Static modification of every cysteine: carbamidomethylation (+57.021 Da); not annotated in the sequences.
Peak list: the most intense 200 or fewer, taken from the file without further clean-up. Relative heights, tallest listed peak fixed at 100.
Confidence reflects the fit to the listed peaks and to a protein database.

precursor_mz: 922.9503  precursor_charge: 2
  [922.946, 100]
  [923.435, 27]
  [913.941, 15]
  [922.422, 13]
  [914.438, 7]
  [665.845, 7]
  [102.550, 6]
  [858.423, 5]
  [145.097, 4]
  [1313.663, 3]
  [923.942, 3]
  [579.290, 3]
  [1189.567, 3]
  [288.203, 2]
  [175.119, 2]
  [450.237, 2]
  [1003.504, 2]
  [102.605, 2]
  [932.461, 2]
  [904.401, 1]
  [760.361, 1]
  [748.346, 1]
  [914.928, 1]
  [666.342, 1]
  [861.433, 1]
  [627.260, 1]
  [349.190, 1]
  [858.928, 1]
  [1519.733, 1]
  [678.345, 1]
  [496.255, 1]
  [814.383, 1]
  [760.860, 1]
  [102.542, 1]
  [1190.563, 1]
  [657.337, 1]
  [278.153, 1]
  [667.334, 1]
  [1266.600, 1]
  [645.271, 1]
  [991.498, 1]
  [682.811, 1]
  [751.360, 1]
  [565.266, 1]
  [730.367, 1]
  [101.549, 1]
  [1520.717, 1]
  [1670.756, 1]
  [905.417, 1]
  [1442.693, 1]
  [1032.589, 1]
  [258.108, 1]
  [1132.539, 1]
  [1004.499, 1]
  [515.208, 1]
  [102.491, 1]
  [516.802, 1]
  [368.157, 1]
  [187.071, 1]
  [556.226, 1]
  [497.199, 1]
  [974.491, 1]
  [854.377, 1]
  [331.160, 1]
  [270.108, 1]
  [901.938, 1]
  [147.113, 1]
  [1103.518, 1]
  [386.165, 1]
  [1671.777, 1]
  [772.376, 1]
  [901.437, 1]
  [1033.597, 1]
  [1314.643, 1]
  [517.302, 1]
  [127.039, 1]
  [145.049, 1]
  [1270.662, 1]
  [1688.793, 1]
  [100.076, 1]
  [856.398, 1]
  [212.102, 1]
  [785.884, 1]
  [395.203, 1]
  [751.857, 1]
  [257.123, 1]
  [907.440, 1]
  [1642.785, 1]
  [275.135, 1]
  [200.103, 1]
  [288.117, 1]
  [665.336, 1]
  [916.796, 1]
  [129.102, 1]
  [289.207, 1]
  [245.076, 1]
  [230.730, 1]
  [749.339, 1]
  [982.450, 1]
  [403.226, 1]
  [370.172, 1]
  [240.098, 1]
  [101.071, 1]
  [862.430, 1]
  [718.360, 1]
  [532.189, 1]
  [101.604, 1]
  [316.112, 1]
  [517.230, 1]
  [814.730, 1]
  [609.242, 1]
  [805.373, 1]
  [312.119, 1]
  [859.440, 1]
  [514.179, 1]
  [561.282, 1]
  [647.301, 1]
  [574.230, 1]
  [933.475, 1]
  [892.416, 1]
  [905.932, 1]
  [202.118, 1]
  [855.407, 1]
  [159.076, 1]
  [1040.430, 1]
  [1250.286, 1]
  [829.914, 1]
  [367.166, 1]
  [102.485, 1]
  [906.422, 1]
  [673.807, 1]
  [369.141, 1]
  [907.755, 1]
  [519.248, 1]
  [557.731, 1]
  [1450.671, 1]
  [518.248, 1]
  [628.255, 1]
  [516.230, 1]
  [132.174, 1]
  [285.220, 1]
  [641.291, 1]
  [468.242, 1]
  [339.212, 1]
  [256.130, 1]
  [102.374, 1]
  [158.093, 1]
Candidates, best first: {"EGAQEPLEQQRPSGYR": "99%"}
Modifications: none | Chemical formula: C77H121N25O28 | Theoretical neutral mass: 1843.8813 Da | Mass error: +2.6 ppm | Matched intensity: 60% | Cleavages seen: 10 of 15 | Protein: Immunoglobulin superfamily member 1 (IGSF1, Q8N6C5) | Taxon: Homo sapiens | Precursor neutral mass: 1843.886 Da
Matched peaks:
Q immonium	101.071
y1-NH3	158.093
a2	159.076
y1	175.119
b2	187.071
internal AQ	200.103
b3-H2O	240.098
internal QQ	257.123
b3	258.108
b4-H2O	368.157
b4-NH3	369.141
b4	386.165
y3	395.203
internal QEPL	468.242
y8 2+	496.255
b5-H2O	497.199
b5	515.208
y5-H2O	561.282
y5	579.290
y11-NH3 2+	657.337
y11 2+	665.845
y11 2+ isotope	666.342
y6-NH3	718.360
y12 2+	730.367
y13-NH3 2+	785.884
y14 2+	829.914
b8	854.377
y15 2+	858.423
y15 2+ isotope	858.928
prec-H2O 2+	913.941
prec-H2O 2+ isotope	914.438
prec 2+	922.946
y8-NH3	974.491
b9	982.450
y8	991.498
y9-NH3	1103.518
b11	1266.600
y11-NH3	1313.663
y12-NH3	1442.693
b13	1450.671
a15	1642.785
b15	1670.756

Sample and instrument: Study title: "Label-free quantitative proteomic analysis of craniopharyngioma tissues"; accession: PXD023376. The sample comes from Homo sapiens. Recorded for this sample: material: tumor tissue; clinical group: adamantinomatous craniopharyngioma. Digested with trypsin. Instrument used: Q Exactive Plus. Fragmentation used: HCD.